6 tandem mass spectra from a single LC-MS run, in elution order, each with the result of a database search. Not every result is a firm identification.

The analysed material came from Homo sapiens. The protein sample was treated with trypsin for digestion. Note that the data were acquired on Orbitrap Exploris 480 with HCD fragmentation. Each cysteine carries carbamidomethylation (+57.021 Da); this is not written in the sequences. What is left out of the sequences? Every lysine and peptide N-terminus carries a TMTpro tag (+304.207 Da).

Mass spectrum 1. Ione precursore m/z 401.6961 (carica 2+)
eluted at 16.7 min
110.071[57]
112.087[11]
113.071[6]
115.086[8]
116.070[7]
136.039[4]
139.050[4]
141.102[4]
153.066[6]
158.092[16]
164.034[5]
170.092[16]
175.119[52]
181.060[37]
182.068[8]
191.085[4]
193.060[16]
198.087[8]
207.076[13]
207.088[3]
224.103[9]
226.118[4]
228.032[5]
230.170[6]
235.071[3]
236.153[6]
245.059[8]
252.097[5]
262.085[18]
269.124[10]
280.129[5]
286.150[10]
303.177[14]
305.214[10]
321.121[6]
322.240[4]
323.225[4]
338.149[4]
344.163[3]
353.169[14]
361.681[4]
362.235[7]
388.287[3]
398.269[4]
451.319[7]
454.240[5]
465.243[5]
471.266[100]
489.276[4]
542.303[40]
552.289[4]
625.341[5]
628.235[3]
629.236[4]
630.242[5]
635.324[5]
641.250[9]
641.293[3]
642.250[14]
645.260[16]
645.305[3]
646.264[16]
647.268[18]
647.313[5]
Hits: unknown

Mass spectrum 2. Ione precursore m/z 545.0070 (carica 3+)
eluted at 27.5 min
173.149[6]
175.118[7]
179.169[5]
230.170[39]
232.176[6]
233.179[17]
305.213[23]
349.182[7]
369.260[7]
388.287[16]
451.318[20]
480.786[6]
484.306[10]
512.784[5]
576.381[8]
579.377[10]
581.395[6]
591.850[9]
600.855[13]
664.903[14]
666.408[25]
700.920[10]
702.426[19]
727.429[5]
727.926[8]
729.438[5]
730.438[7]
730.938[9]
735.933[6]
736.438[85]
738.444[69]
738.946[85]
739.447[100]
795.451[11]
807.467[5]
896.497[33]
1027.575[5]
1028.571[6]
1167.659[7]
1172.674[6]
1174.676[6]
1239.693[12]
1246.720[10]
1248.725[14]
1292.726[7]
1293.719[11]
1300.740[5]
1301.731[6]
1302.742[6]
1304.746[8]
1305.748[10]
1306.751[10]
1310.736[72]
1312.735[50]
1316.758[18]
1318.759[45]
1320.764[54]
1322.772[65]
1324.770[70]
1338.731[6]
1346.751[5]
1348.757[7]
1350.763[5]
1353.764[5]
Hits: unidentified

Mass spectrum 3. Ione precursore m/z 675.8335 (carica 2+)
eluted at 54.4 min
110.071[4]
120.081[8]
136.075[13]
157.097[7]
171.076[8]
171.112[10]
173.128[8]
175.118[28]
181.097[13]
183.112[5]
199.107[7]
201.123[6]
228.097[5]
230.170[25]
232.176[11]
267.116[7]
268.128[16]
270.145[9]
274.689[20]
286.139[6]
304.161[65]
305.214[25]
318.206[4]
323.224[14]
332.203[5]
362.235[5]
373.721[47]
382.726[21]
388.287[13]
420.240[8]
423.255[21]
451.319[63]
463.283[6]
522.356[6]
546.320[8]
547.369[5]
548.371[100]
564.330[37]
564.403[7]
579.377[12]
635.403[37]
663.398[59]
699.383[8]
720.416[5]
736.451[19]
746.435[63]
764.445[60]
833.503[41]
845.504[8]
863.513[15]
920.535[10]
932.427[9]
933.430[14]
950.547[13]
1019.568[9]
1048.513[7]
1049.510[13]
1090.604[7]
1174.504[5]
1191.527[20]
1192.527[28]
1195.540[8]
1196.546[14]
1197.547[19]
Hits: no reliable match

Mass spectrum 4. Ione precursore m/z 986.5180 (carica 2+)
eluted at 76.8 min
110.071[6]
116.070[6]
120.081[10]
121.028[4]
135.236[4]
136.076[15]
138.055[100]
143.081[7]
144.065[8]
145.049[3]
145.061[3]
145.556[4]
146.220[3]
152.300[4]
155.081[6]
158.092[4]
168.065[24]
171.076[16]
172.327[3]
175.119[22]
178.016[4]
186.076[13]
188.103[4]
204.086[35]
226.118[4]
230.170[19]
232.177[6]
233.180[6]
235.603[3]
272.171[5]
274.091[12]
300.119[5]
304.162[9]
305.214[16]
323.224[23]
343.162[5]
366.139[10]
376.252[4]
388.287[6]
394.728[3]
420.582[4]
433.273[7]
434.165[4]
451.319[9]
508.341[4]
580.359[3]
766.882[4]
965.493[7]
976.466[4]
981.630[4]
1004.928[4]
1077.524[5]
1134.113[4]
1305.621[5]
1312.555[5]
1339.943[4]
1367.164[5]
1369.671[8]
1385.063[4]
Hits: not identified

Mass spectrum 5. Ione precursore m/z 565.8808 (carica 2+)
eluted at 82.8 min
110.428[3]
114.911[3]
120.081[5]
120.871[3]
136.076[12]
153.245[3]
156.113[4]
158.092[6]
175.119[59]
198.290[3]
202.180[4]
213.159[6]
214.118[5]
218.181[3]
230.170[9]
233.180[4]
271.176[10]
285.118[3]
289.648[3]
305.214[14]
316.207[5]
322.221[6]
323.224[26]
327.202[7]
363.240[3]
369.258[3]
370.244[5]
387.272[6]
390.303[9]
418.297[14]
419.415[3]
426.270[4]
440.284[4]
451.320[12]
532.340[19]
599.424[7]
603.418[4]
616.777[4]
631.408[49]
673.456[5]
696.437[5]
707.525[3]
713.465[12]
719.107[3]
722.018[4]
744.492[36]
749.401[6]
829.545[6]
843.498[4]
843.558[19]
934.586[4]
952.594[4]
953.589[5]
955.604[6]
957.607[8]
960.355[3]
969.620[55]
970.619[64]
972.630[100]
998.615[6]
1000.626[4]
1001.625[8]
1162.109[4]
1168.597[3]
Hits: {"INVIVLR": 0.75, "LNVLVLR": 0.10, "something unlisted": 0.15}
The sequence fits with Ile and with Leu.
Peak labels, taking the likeliest candidate:
110.428[3] <none>
114.911[3] <none>
120.081[5] <none>
120.871[3] <none>
136.076[12] <none>
153.245[3] <none>
156.113[4] <none>
158.092[6] <y(1)-17>
175.119[59] <y(1)>
198.290[3] <none>
202.180[4] <none>
213.159[6] <none>
214.118[5] <none>
218.181[3] <none>
230.170[9] <none>
233.180[4] <none>
271.176[10] <y(2)-17>
285.118[3] <none>
289.648[3] <none>
305.214[14] <tag ion>
316.207[5] <none>
322.221[6] <none>
323.224[26] <none>
327.202[7] <int. NVI>
363.240[3] <none>
369.258[3] <y(3)-18>
370.244[5] <y(3)-17>
387.272[6] <y(3)>
390.303[9] <a(1)>
418.297[14] <b(1)>
419.415[3] <none>
426.270[4] <int. NVIV>
440.284[4] <none>
451.320[12] <none>
532.340[19] <b(2)>
599.424[7] <y(5)>
603.418[4] <a(3)>
616.777[4] <none>
631.408[49] <b(3)>
673.456[5] <none>
696.437[5] <y(6)-17>
707.525[3] <none>
713.465[12] <y(6)>
719.107[3] <none>
722.018[4] <none>
744.492[36] <b(4)>
749.401[6] <none>
829.545[6] <none>
843.498[4] <none>
843.558[19] <b(5)>
934.586[4] <none>
952.594[4] <none>
953.589[5] <none>
955.604[6] <none>
957.607[8] <none>
960.355[3] <none>
969.620[55] <none>
970.619[64] <none>
972.630[100] <none>
998.615[6] <none>
1000.626[4] <none>
1001.625[8] <none>
1162.109[4] <none>
1168.597[3] <none>

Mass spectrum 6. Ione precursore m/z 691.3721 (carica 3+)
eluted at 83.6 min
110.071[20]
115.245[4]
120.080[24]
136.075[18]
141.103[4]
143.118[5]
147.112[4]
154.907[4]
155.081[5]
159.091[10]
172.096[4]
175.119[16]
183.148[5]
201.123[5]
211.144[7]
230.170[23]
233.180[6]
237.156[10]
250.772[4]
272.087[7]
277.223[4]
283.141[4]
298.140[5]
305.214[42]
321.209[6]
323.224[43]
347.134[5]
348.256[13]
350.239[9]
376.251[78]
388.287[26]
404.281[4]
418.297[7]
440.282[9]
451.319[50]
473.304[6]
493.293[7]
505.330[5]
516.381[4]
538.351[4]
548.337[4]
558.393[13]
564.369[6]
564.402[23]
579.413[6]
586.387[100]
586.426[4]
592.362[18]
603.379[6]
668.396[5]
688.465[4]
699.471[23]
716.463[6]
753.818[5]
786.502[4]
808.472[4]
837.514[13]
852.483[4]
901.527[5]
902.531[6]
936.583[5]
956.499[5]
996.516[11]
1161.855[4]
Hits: no reliable match